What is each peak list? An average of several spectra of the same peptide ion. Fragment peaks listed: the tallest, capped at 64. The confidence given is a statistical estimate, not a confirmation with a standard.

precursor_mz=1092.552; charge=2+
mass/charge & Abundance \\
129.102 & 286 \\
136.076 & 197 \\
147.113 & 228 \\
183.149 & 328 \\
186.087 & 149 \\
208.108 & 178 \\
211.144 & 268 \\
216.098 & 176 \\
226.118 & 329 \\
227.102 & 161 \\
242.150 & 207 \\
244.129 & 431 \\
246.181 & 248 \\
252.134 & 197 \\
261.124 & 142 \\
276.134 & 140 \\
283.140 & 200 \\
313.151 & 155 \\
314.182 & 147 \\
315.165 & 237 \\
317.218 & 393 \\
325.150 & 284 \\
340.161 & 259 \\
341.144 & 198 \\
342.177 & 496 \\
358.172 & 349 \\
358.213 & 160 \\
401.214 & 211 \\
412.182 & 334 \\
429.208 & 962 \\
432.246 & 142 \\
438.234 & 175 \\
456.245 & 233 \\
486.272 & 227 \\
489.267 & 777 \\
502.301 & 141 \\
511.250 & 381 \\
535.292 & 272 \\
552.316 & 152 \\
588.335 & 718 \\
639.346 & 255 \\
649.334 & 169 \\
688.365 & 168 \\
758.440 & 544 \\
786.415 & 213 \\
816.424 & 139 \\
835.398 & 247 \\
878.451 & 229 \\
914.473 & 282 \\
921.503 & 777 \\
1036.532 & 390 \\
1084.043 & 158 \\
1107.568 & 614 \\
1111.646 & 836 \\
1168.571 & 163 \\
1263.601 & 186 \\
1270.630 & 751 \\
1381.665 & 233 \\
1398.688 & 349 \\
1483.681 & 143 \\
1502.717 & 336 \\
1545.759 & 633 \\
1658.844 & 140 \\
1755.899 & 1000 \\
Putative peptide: DKNAPIFQYADYGIVGDAVK [99%]
Monoisotopic mass: 2183.0899 Da
Share of listed intensity explained: 74%
Bond coverage: 18 of 19
Source protein: Protein FixB (fixB, P31574)
Protein positions: 283-302
Taxon: Escherichia coli
Order taken from the database: D1-K2
Explained peaks:
y16: 1755.90
b4: 429.21
y5: 489.27
y9: 921.50
y12: 1270.63
y6: 588.34
y14: 1545.76
y11: 1107.57
y8: 758.44
b2: 244.13
y3: 317.22
y10: 1036.53
b3: 358.17
y13: 1398.69
b4-NH3: 412.18
b2-H2O: 226.12
PI-CO internal: 183.15
y1-H2O: 129.10
b8: 914.47
PI internal: 211.14
b3-H2O: 340.16
b6: 639.35
y2: 246.18
y13-NH3: 1381.67
y16 2+: 878.45
y1: 147.11
PIFQ internal: 486.27
b7: 786.42
a4: 401.21
NAP internal: 283.14
b3-NH3: 341.14
Imm-Y: 136.08
b11: 1263.60
PIFQY internal: 649.33
b2-NH3: 227.10
PIF internal: 358.21
prec-NH3 2+: 1084.04
NA internal: 186.09
KNA internal: 314.18
b13: 1483.68
y4: 432.25
y15: 1658.84
FQ internal: 276.13

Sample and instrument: This one is from Escherichia coli. Fragmentation mode: HCD.